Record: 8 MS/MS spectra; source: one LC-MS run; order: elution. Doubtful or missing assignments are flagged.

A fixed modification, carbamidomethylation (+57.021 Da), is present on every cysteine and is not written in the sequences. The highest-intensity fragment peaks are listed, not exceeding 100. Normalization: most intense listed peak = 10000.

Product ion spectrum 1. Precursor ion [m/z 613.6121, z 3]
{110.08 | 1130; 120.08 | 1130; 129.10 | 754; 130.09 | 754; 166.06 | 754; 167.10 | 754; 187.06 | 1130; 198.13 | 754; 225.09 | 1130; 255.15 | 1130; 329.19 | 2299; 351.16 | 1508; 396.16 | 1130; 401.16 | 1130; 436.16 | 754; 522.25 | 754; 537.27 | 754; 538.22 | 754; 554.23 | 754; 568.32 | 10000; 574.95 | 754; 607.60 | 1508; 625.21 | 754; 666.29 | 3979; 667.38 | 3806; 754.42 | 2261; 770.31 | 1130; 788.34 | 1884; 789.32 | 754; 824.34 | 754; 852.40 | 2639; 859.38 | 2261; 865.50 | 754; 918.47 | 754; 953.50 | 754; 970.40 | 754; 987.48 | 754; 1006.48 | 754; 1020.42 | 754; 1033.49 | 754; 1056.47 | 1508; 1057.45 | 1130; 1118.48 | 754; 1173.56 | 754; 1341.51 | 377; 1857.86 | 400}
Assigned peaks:
  329.19 y3 +GPR
  666.29 y6 +GS[+79.9663]I
  852.40 y8 +SV
  554.23 b6
  788.34 b8 +SF
  859.38 b9 +A
  255.15 y2-NH3
  568.32 y6-H3PO4
  667.38 y7-H3PO4
  754.42 y8-H3PO4
  953.50 y10-H3PO4
  1033.49 y10-H2O
  770.31 b8-H2O
  970.40 b10-NH3
  1056.47 b11-H2O
  1057.45 b11-NH3
  824.34 b17-NH3(2+)
  607.60 p-H2O(3+)
  120.08 Imm-F
ID: GANSSHSFAQSVGS[+79.9663]IGPR
Confidence in the match: strong, 90%
Close rivals: none close
Mods: phosphorylation on S14
Precursor mass error: +2.0 ppm
Intensity explained: 64%

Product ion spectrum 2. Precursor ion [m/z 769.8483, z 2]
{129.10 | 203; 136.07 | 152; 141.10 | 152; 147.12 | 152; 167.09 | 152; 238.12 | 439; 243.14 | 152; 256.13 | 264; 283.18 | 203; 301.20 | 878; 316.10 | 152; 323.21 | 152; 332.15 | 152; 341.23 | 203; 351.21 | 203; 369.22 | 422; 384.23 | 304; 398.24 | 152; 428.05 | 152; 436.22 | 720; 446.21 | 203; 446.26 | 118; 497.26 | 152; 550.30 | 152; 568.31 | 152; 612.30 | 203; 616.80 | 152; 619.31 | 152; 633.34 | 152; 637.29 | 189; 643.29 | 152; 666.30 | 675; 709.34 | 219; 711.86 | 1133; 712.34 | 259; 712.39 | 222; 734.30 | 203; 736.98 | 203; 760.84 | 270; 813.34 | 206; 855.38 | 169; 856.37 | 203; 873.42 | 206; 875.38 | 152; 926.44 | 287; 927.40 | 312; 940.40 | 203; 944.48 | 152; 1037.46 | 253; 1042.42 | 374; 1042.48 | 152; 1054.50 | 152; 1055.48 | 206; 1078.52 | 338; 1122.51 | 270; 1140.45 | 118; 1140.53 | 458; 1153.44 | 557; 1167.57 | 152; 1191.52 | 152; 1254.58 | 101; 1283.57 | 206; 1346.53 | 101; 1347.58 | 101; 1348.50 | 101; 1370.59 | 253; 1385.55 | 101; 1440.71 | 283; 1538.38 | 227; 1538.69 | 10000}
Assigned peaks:
  666.30 y6
  927.40 y8 +NF
  1042.42 y9 +D
  1283.57 y11 +IQ
  1370.59 y12 +S
  256.13 b3 +APS
  369.22 b4 +I
  612.30 b6 +QD
  873.42 b8 +NF
  129.10 y1-H2O
  283.18 y3-H2O
  568.31 y6-H3PO4
  1153.44 y10-NH3
  238.12 b3-H2O
  855.38 b8-H2O
  1140.53 b11-H3PO4
  141.10 a2
  760.84 p-H2O(2+)
  1538.69 p
ID: APSIQDNFPST[+79.9663]PGK
Confidence in the match: moderate, 80%
Close rivals: APSIQDNFPS[+79.9663]TPGK (very weak, 20%)

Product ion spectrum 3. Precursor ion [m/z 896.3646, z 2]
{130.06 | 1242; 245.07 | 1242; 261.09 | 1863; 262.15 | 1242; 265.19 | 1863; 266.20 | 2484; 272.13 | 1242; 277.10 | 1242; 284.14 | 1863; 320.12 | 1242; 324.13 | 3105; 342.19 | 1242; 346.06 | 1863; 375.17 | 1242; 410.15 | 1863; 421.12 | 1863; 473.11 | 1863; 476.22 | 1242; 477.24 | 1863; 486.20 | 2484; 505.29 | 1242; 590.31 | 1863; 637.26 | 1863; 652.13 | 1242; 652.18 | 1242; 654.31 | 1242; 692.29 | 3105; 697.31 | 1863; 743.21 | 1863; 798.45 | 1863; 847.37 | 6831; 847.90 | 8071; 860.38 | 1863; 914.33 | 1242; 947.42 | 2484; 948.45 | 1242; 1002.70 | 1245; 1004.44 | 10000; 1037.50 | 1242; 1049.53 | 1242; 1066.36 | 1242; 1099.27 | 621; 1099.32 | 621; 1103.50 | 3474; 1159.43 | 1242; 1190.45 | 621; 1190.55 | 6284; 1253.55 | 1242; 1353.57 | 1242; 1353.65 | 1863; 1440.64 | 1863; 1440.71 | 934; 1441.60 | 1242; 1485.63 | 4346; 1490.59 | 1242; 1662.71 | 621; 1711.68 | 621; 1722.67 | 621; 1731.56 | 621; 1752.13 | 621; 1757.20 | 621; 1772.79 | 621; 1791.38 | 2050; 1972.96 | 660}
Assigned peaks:
  262.15 y2 +SR
  477.24 y5 +SAG
  697.31 y7 +GY
  860.38 y8 +Y
  947.42 y9 +S
  1004.44 y10 +G
  1103.50 y11 +V
  1190.55 y12 +S
  1440.64 y14 +SY
  421.12 b4-H2O
  914.33 b9-H2O
  847.37 p-H3PO4(2+)
  272.13 int PSS
ID: S[+79.9663]PSSYSVGSYGYSAGSR
Confidence in the match: strong, 95%
Close rivals: none close
Mods: phosphorylation on S1
Precursor mass error: -0.1 ppm
Intensity explained: 34%

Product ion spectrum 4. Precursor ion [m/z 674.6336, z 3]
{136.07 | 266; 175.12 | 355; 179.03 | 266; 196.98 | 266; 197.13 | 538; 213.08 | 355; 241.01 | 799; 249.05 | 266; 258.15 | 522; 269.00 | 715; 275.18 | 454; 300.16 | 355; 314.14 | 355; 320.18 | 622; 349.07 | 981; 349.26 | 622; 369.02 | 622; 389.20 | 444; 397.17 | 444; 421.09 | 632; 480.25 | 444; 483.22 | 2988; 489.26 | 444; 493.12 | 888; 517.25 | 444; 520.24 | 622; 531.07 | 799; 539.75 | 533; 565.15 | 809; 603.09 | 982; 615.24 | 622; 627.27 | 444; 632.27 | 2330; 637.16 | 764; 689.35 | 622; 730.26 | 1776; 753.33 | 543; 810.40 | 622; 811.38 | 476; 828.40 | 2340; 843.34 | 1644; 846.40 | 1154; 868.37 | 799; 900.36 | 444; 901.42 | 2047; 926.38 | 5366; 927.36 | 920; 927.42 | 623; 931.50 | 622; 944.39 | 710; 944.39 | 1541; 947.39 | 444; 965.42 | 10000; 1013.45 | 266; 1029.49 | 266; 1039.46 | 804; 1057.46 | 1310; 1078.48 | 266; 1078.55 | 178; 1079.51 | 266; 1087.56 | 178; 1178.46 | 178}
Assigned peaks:
  275.18 y2 +QK
  868.37 y7
  965.42 y8 +P
  483.22 y8(2+)
  539.75 y9(2+) +L
  615.24 b4
  730.26 b5 +D
  843.34 b6 +I
  944.39 b7 +T
  1057.46 b8 +L
  258.15 y2-NH3
  689.35 y6-CH4SO
  901.42 y8-CH4SO
  389.20 b3-H3PO4
  517.25 b4-H3PO4
  632.27 b5-H3PO4
  846.40 b7-H3PO4
  926.38 b7-H2O
  927.36 b7-NH3
  1039.46 b8-H2O
  480.25 b8-H3PO4(2+)
  520.24 b8-H2O(2+)
  314.14 int PDT
ID: RYS[+79.9663]QDITLPDTM[+15.9949]TEQK
Confidence in the match: very strong, 99%
Close rivals: none close
Mods: phosphorylation on S3 and oxidation on M12
Precursor mass error: -1.1 ppm
Intensity explained: 62%

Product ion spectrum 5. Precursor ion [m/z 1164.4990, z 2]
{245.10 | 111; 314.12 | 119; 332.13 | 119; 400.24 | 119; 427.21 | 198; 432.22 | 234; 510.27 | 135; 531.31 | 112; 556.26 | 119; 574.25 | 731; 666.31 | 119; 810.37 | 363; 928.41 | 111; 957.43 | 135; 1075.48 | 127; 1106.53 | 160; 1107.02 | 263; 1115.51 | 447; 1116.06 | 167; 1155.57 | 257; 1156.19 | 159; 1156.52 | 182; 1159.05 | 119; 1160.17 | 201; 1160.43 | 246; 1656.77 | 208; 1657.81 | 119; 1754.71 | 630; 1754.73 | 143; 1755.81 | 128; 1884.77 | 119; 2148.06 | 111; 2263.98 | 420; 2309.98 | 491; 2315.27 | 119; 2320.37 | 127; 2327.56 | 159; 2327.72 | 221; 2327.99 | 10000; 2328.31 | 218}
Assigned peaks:
  432.22 y4
  666.31 y6 +YA
  810.37 y8 +GS
  957.43 y9 +F
  1754.73 y16
  332.13 b3 +M[+15.9949]PS
  574.25 b5 +LE
  1656.77 y16-H3PO4
  314.12 b3-H2O
  928.41 b9-H3PO4
  1075.48 b10-H3PO4
  1115.51 p-H3PO4(2+)
ID: M[+15.9949]PSLEPSTS[+79.9663]FPTFGSYAGNNK
Confidence in the match: weak, 60%
Close rivals: M[+15.9949]PSLEPST[+79.9663]SFPTFGSYAGNNK (very weak, 15%); M[+15.9949]PSLEPS[+79.9663]TSFPTFGSYAGNNK (very weak, 10%); M[+15.9949]PSLEPSTSFPT[+79.9663]FGSYAGNNK (very weak, 10%)

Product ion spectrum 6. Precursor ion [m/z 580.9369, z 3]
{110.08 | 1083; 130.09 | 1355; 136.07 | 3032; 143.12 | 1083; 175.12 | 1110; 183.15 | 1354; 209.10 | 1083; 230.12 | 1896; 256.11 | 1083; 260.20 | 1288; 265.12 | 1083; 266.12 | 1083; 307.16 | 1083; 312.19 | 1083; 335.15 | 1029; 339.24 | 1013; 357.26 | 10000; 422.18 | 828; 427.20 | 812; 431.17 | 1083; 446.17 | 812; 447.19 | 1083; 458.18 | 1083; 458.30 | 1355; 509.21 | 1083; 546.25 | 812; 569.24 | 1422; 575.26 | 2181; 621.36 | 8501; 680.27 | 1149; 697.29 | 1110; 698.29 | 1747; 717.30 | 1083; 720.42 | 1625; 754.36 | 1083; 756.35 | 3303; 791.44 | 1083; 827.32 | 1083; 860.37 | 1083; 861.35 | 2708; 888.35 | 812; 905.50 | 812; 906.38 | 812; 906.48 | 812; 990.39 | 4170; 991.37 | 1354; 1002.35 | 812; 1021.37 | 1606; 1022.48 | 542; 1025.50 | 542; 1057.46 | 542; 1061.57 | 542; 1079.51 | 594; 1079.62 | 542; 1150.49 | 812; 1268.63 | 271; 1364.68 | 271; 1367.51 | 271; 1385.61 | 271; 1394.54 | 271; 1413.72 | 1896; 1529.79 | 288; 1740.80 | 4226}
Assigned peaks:
  260.20 y2 +LK
  357.26 y3 +P
  458.30 y4 +T
  621.36 y5 +Y
  720.42 y6 +V
  905.50 y8 +NA
  756.35 y14(2+)
  230.12 b2 +TQ
  335.15 b7(2+)
  1021.37 b10 +S[+79.9663]NA
  130.09 y1-NH3
  1061.57 y10-H3PO4
  1413.72 y14-H3PO4
  427.20 b5-H2O
  1022.48 b11-H3PO4
  1367.51 b13-NH3
  575.26 p-NH3(3+)
  1740.80 p
  265.12 int YT
  266.12 int GAH
  136.07 Imm-Y
ID: TQSGAHSS[+79.9663]NAVYTPLK
Confidence in the match: weak, 40%
Close rivals: TQS[+79.9663]GAHSSNAVYTPLK (very weak, 35%); TQSGAHS[+79.9663]SNAVYTPLK (very weak, 20%)

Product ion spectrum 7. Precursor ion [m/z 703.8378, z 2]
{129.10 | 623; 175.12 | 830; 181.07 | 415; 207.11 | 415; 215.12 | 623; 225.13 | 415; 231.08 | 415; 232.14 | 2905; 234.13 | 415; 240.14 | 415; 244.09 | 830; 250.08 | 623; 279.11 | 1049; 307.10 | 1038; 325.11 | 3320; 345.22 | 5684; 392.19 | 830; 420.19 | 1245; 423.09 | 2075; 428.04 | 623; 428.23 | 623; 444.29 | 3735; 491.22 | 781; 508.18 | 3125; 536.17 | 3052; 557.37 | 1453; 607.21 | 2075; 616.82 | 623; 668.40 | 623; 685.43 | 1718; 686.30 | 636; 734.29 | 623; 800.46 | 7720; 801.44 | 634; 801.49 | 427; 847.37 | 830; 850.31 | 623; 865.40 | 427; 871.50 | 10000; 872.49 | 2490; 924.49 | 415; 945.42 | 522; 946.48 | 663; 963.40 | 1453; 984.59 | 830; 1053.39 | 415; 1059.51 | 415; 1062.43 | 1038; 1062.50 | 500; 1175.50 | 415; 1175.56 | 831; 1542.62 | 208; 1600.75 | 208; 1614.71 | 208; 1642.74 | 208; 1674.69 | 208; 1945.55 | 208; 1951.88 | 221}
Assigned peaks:
  232.14 y2 +GR
  345.22 y3 +L
  444.29 y4 +V
  557.37 y5 +L
  685.43 y6 +Q
  800.46 y7 +D
  871.50 y8 +A
  984.59 y9 +L
  423.09 b4
  536.17 b5 +L
  607.21 b6 +A
  668.40 y6-NH3
  325.11 b4-H3PO4
  865.40 b9-H3PO4
  244.09 int DQ
ID: [-17.0265]-QSS[+79.9663]GLADQLVLGR
Confidence in the match: weak, 60%
Close rivals: [-17.0265]-QS[+79.9663]SGLADQLVLGR (weak, 40%)

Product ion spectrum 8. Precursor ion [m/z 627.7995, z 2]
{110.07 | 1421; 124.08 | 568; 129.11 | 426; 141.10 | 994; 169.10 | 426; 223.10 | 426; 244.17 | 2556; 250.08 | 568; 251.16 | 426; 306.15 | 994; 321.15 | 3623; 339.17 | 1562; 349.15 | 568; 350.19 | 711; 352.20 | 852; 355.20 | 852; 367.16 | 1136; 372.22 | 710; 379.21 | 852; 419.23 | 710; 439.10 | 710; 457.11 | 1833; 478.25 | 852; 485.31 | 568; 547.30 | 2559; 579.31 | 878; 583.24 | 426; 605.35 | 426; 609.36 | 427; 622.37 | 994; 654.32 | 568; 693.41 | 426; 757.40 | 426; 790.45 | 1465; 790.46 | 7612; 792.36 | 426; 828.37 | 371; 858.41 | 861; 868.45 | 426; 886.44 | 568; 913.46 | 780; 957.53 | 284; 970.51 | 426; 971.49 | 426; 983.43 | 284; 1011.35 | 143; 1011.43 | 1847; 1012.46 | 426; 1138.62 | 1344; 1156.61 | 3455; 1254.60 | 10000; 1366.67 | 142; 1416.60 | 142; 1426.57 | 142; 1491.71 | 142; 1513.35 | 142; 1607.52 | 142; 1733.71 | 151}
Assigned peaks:
  244.17 y2 +PK
  372.22 y3 +Q
  485.31 y4 +L
  622.37 y5 +H
  693.41 y6 +A
  790.46 y7 +P
  1011.43 b9
  355.20 y3-NH3
  605.35 y5-NH3
  367.16 b4-H3PO4
  913.46 b9-H3PO4
  983.43 a9
  1254.60 p
  379.21 int HLQ
  547.30 int PAHLQ
  110.07 Imm-H
ID: [-17.0265]-QS[+79.9663]SVPAHLQPK
Confidence in the match: moderate, 70%
Close rivals: [-17.0265]-QSS[+79.9663]VPAHLQPK (very weak, 30%)

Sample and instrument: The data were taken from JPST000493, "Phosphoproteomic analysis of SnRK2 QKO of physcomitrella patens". Sample details: organism: Physcomitrella patens. Proteins were cut into peptides with trypsin. Acquisition instrument: TripleTOF 5600.